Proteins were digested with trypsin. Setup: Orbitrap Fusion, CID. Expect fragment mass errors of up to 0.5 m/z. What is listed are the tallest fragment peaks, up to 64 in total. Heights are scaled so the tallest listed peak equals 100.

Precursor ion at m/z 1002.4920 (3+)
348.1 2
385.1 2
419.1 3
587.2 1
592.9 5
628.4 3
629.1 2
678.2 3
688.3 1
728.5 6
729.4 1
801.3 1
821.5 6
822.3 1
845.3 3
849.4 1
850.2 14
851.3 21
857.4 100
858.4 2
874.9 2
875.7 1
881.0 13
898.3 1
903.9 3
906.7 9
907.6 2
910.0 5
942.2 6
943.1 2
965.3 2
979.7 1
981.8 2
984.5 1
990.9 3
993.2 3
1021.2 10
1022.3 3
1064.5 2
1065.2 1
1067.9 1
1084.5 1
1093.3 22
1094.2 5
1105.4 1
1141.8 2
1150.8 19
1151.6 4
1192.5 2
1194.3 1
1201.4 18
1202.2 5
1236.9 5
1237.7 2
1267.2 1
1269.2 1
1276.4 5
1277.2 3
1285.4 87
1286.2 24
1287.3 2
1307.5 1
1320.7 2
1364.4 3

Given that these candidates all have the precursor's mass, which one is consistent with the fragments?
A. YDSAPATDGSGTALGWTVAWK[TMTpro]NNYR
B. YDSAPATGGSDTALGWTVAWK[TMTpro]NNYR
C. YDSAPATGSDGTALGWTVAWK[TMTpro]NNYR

YDSAPATDGSGTALGWTVAWK[TMTpro]NNYR, candidate A. b and y ion matches: 22 for A, 20 for B and 20 for C.

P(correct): 0.99
Peak identities: 419.1 is b4-H2O+ | 592.9 is y6++ | 728.5 is y9++ | 850.2 is y11++ or a9+ | 851.3 is y21-H2O+++ | 857.4 is y21+++ | 881.0 is y22+++ | 906.7 is y12++ | 910.0 is y23+++ | 1021.2 is y15++ | 1093.3 is y17++ | 1150.8 is y18++ | 1201.4 is y19++ | 1236.9 is y20++ | 1285.4 is y21++ | 1320.7 is y22++